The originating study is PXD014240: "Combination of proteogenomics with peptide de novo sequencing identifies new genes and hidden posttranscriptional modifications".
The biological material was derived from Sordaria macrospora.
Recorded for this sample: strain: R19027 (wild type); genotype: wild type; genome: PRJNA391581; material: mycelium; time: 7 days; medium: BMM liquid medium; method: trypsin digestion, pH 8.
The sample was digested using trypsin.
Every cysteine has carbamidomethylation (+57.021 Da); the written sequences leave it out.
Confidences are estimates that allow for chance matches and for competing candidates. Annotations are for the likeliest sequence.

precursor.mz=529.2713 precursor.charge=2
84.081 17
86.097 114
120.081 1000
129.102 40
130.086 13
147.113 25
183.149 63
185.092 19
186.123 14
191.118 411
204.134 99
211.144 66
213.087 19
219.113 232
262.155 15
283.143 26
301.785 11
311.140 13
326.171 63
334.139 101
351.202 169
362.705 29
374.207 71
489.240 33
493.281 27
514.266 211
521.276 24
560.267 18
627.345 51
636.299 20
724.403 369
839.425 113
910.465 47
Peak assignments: y1 +K 147.113, y2 +G 204.134, y3 +F 351.202, y4 +Y 514.266, y5 +I 627.345, y6 +P 724.403, y6++ 362.705, y7 +D 839.425, y8 +A 910.465, b2 +FA 219.113, b3 +D 334.139, y1-H2O 129.102, y1-NH3 130.086, y2-H2O 186.123, a2 191.118, internal PI-CO 183.149, internal DP-CO 185.092, internal PI 211.144, internal DP 213.087, internal YF-CO 283.143, internal YF 311.140, internal DPI 326.171, internal PIY 374.207, internal PIYF 521.276, Imm-K-NH3 84.081, Imm-L/I 86.097, Imm-F 120.081
Call: FADPIYFGK (secure, 99%)
PTMs: none | Elemental formula: C53H72N10O13 | Monoisotopic mass: 1056.5280 Da | Order not shown by the fragments: none